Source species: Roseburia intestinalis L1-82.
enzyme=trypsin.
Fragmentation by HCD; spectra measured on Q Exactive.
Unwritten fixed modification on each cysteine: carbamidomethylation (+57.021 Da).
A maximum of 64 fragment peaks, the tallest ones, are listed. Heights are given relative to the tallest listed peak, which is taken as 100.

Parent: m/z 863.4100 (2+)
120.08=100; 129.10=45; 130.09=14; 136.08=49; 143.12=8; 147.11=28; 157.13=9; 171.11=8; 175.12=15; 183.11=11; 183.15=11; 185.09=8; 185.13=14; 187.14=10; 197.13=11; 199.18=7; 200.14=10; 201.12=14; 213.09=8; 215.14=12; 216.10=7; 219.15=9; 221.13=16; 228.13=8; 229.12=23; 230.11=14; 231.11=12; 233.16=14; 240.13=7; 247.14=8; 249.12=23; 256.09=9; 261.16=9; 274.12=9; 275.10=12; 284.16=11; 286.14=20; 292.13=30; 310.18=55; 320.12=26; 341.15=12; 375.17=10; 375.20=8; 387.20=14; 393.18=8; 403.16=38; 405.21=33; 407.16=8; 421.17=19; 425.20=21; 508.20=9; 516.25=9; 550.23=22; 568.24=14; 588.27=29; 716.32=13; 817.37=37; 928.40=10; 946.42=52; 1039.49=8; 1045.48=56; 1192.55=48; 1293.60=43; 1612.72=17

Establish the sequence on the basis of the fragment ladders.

Precursor m/z 863.4100 at 2+ works out to 1724.805 Da neutral mass.

y fragments, read from the C-terminus, starting with one water and one proton (19.018):
y1 147.11: +128.09 = K
y2 310.18: +163.07 = Y
y3 425.20: +115.02 = D
y4 588.27: +163.07 = Y
y5 716.32: +128.05 = Q
y6 817.37: +101.05 = T
y7 946.42: +129.05 = E
y8 1045.48: +99.06 = V
y9 1192.55: +147.07 = F
y10 1293.60: +101.05 = T
y? 1612.72: +319.12 = unidentified residues
Step from the last y ion to MH+: 113.09 = L/I

b ions in order from the N-terminus, measured from a proton (1.007):
b2 229.12: +228.11 = possibly D + L/I, or E + V, or M + P
b3 286.14: +57.02 = G

Given the precursor mass, the b ion at 229.12 and the y ion at 1612.72 break bonds that are 115.02 apart: tentatively D
Given the precursor mass, the b ion at 286.14 and the y ion at 1293.60 break bonds that are 147.08 apart: F

Result: L[115.02 Da]GFTFVETQYDYK, incomplete where a mass is shown. Leu and Ile weigh the same, so both are written L.

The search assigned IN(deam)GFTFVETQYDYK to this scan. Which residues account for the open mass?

N(deam) weighs 115.027, for the gap of 115.02.
The peptide's calculated mass is 1724.793 Da.

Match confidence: 0.99
Peak assignments: immonium F 120.08 | y8 1045.48 | y2 310.18 | y7 946.42 | immonium Y 136.08 | y9 1192.55 | y1-H2O 129.10 | y10 1293.60 | y6 817.37 | int. QY 292.13 | y4 588.27 | y1 147.11 | int. N(deam)GF 320.12 | int. FT 249.12 | b2 229.12 | y3 425.20 | b3 286.14 | int. N(deam)GFT 421.17 | y13 1612.72 | int. FT-CO 221.13 | y1-NH3 130.09 | a2 201.12 | int. TQ 230.11 | y5 716.32 | int. FT-H2O 231.11 | y7-H2O 928.40 | int. TQY-H2O 375.17 | int. FV-CO 219.15 | int. TQYD 508.20 | b5-H2O 516.25 | int. QYD 407.16 | int. TQY 393.18 | int. FV 247.14